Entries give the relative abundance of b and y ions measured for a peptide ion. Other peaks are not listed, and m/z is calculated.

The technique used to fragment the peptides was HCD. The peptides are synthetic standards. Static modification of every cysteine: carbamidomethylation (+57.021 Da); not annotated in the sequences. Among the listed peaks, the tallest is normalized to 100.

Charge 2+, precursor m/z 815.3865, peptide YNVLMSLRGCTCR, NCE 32
175.1190	22	y1
278.1135	100	b2
335.1496	7	y2
377.1819	51	b3
436.1973	4	y3
490.2660	11	b4
505.2369	4	y8²⁺
570.7572	4	y9²⁺
596.2279	2	y4
621.3065	3	b5
627.2992	8	y10²⁺
653.2494	25	y5
676.8334	7	y11²⁺
733.8549	5	y12²⁺
977.5237	8	b8
1009.4666	2	y8
1140.5071	3	y9
1194.5758	5	b10
1295.6235	3	b11
1455.6542	7	b12

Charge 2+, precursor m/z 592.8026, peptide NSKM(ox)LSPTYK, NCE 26
147.1128	33	y1
310.1761	22	y2
330.1772	22	b3
492.2652	100	y8²⁺
508.2766	44	y4
535.7812	56	y9²⁺
590.2966	22	b5
595.3086	44	y5
677.3287	11	b6
708.3926	33	y6
855.4280	78	y7
983.5230	22	y8
1038.4924	11	b9

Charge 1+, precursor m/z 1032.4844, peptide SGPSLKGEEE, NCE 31
242.1135	10	b3
329.1456	20	b4
442.2296	41	b5
570.3246	23	b6
591.2620	100	y5
627.3461	39	b7
704.3461	25	y6
756.3887	47	b8
791.3781	11	y7
885.4312	44	b9
888.4309	26	y8

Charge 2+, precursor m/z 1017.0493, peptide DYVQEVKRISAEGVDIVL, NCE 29
231.1703	4	y2
279.0975	13	b2
378.1660	6	b3
506.2245	2	b4
635.2672	8	b5
645.3461	1	b11²⁺
709.8674	5	b12²⁺
734.3356	3	b6
738.3781	4	b13²⁺
787.9123	10	b14²⁺
845.4258	100	b15²⁺
878.0042	2	y16²⁺
901.9678	26	b16²⁺
902.4829	16	y9
951.5020	23	b17²⁺
959.5358	3	y17²⁺
1018.5316	3	b8
1131.6157	4	b9
1171.6681	2	y11
1218.6477	2	b10
1289.6848	2	b11
1299.7631	2	y12
1418.7274	2	b12

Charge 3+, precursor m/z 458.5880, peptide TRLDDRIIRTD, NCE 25
379.2012	2	b6²⁺
387.2350	11	y6²⁺
435.7432	1	b7²⁺
444.7485	100	y7²⁺
486.2671	45	b4
504.2776	2	y4
558.8040	3	y9²⁺
601.2940	4	b5
617.3617	2	y5

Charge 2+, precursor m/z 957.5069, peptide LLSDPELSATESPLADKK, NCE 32
147.1128	11	y1
227.1754	69	b2
275.2078	34	y2
314.2074	12	b3
390.2347	16	y3
429.2344	26	b4
461.2718	20	y4
573.8037	2	y11²⁺
574.3559	3	y5
630.3457	8	y12²⁺
655.3297	23	b6
671.4086	52	y6
694.8670	5	y13²⁺
743.3934	100	y14²⁺
758.4407	44	y7
768.4138	14	b7
800.9069	11	y15²⁺
844.4229	15	y16²⁺
855.4458	7	b8
887.4833	21	y8
900.9649	4	y17²⁺
926.4829	4	b9
988.5309	52	y9
1027.5306	2	b10
1059.5681	47	y10
1146.6001	99	y11
1156.5732	2	b11
1243.6052	3	b12
1259.6842	36	y12
1340.6580	3	b13
1388.7268	12	y13
1485.7795	56	y14
1600.8065	4	y15
1687.8385	13	y16

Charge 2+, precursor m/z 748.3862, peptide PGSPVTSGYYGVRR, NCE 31
155.0815	22	b2
175.1190	75	y1
242.1135	49	b3
339.1663	7	b4
438.2347	19	b5
487.3099	6	y4
529.7725	6	y9²⁺
539.2824	11	b6
626.3144	5	b7
627.8331	100	y11²⁺
650.3733	4	y5
671.3491	51	y12²⁺
699.8599	30	y13²⁺
813.4366	5	y6
870.4581	12	y7
957.4901	21	y8
1058.5377	25	y9
1157.6062	6	y10
1254.6589	9	y11
1321.6536	33	b13
1398.7124	4	y13